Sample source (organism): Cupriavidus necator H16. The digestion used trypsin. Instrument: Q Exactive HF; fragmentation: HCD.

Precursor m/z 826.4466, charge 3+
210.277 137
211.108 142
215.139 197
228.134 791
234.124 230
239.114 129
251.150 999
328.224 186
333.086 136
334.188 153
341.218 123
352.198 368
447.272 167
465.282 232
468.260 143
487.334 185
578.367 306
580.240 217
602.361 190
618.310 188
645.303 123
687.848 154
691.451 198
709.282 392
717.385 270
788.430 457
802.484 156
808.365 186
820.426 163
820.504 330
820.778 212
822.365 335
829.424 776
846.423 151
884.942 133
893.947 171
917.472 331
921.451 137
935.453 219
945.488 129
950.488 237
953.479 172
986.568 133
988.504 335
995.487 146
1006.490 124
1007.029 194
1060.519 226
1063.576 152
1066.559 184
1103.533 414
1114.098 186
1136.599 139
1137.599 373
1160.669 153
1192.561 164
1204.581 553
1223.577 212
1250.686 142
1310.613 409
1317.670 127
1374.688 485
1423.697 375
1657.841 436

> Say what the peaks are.
487.334 y4; 602.361 y5; 717.385 y6; 788.430 y7; 917.472 y8; 988.504 y9; 1103.533 y10; 1204.581 y11; 1317.670 y12; 1374.688 y13; 687.848 y13++; 1657.841 y16; 829.424 y16++; 893.947 y17++; 950.488 y18++; 1007.029 y19++; 1063.576 y20++; 1114.098 y21++; 251.150 b2; 352.198 b3; 465.282 b4; 578.367 b5; 691.451 b6; 1160.669 b11; 820.426 y16-H2O++; 884.942 y17-H2O++; 334.188 b3-H2O; 447.272 b4-H2O; 802.484 b7-H2O; 986.568 b9-H2O; 820.778 precursor-NH3+++; 215.139 internal TL; 239.114 internal HT; 328.224 internal TLI

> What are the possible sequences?
IHTLIIEPSVGLTDAEADDIARK - 0.99